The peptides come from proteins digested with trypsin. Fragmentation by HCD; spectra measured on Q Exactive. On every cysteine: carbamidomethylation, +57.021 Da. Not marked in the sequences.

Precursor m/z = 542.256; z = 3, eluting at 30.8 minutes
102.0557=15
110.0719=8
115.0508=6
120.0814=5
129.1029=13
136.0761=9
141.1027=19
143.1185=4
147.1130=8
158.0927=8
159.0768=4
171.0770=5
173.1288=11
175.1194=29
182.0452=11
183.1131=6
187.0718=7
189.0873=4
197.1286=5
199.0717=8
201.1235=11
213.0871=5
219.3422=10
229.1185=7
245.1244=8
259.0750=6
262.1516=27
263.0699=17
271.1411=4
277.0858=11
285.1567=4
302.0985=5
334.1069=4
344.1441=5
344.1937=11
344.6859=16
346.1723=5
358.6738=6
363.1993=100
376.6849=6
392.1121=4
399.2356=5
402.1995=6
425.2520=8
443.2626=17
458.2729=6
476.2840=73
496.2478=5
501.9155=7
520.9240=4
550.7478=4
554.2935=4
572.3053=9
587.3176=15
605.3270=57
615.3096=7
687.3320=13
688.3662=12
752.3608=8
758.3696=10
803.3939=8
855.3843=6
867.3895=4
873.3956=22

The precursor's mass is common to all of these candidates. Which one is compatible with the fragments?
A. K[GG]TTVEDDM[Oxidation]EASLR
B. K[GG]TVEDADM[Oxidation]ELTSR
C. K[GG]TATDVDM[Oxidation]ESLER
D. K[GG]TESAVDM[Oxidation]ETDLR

B, which is K[GG]TVEDADM[Oxidation]ELTSR.

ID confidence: 99%
What each peak is: {"immonium E": 102.0557, "y1-NH3+": 158.0927, "internal DA-CO": 159.0768, "internal TS-H2O": 171.0770, "internal TV-CO": 173.1288, "y1+": 175.1194, "internal TV-H2O": 183.1131, "internal DA": 187.0718, "internal TS": 189.0873, "internal TV": 201.1235, "internal VE": 229.1185, "y2-NH3+": 245.1244, "internal M[Oxidation]E-H2O": 259.0750, "y2+": 262.1516, "internal DM[Oxidation]": 263.0699, "internal M[Oxidation]E": 277.0858, "internal DAD": 302.0985, "internal ADM[Oxidation]": 334.1069, "internal VED": 344.1441, "b2+": 344.1937, "y6-CH4SO++": 344.6859, "y3-NH3+": 346.1723, "y3+": 363.1993, "y6++": 376.6849, "internal DM[Oxidation]E": 392.1121, "b3-H2O+": 425.2520, "b3+": 443.2626, "y4-H2O+": 458.2729, "y4+": 476.2840, "p-CH4SO+++": 520.9240, "b4-H2O+": 554.2935, "b4+": 572.3053, "y5-H2O+": 587.3176, "y5+": 605.3270, "b5+": 687.3320, "y6-CH4SO+": 688.3662, "y6+": 752.3608, "b6+": 758.3696, "y7-CH4SO+": 803.3939, "b7-H2O+": 855.3843, "y7+": 867.3895, "b7+": 873.3956}